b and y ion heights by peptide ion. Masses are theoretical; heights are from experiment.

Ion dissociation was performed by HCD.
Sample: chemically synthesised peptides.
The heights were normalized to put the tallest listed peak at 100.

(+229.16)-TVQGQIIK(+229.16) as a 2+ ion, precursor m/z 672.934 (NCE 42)
331.218 100 b1
376.276 95 y1
430.286 53 b2
489.360 56 y2
558.345 38 b3
602.444 24 y3
615.366 24 b4
730.502 6 y4
743.425 62 b5
787.524 25 y5
856.509 25 b6
915.582 10 y6
969.593 8 b7
1014.651 6 y7

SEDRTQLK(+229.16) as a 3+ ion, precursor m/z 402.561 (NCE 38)
217.082 16 b2
376.276 100 y1
437.787 40 y5^2
488.210 4 b4
489.360 42 y2
495.301 95 y6^2
559.822 40 y7^2
589.258 4 b5
617.418 7 y3
717.316 11 b6
718.466 9 y4

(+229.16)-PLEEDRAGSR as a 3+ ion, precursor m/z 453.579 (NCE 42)
175.119 100 y1
273.659 87 y5^2
319.172 30 y3
327.223 6 b1
331.172 62 y6^2
390.210 76 y4
395.694 21 y7^2
440.307 45 b2
516.757 8 y9^2
546.311 11 y5
569.350 43 b3
698.392 20 b4
813.419 17 b5

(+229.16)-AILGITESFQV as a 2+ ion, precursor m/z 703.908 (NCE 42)
118.086 5 y1
246.145 4 y2
301.207 29 b1
414.291 42 b2
527.375 32 b3
584.397 100 b4
697.481 51 b5
798.529 18 b6
927.571 11 b7
1014.603 7 b8

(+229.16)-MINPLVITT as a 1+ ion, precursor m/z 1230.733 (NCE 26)
361.211 6 b1
474.295 13 b2
588.338 37 b3
643.403 6 y6
685.390 3 b4
798.474 35 b5
897.543 100 b6
1010.627 86 b7
1111.675 35 b8

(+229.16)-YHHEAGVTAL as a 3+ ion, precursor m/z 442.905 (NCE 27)
132.102 84 y1
203.139 30 y2
304.187 2 y3
334.179 12 b3^2
393.234 4 b1
398.701 43 b4^2
434.219 39 b5^2
462.730 100 b6^2
512.264 43 b7^2
530.292 17 b2
562.788 22 b8^2
598.307 16 b9^2
667.351 6 b3
796.394 4 b4
924.453 1 b6

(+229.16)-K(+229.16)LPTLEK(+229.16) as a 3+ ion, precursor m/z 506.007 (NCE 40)
294.218 91 b1^2
350.760 50 b2^2
376.276 58 y1
399.286 5 b3^2
408.755 3 y5^2
449.810 31 b4^2
505.318 56 y2
570.873 19 b6^2
587.428 41 b1
618.402 37 y3
700.512 16 b2
719.450 30 y4
816.503 100 y5
898.613 7 b4
929.587 29 y6
1011.697 4 b5
1140.739 5 b6

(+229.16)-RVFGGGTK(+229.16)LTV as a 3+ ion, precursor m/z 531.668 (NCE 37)
118.086 20 y1
193.639 27 b1^2
219.134 90 y2
243.174 10 b2^2
316.708 10 b3^2
332.218 6 y3
345.218 12 b4^2
373.729 12 b5^2
386.271 14 b1
402.240 8 b6^2
452.764 22 b7^2
481.298 4 y8^2
554.832 8 y9^2
631.393 100 b8^2
632.408 16 b3
687.935 41 b9^2
689.476 27 y4
738.459 12 b10^2
746.451 6 b5
790.524 4 y5
803.473 4 b6
847.545 4 y6
904.520 20 b7
961.588 8 y8
1108.656 6 y9

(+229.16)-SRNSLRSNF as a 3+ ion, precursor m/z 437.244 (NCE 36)
166.086 79 y1
237.155 96 b2^2
294.177 36 b3^2
317.202 32 b1
337.693 100 b4^2
394.235 75 b5^2
473.303 18 b2
497.265 11 y8^2
515.801 64 b7^2
523.262 46 y4
636.346 46 y5
674.378 11 b4
723.378 79 y6
787.462 18 b5
837.421 61 y7

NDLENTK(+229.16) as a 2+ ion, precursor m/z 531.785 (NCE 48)
230.077 100 b2
343.161 22 b3
376.276 80 y1
477.323 49 y2
591.366 51 y3
720.409 25 y4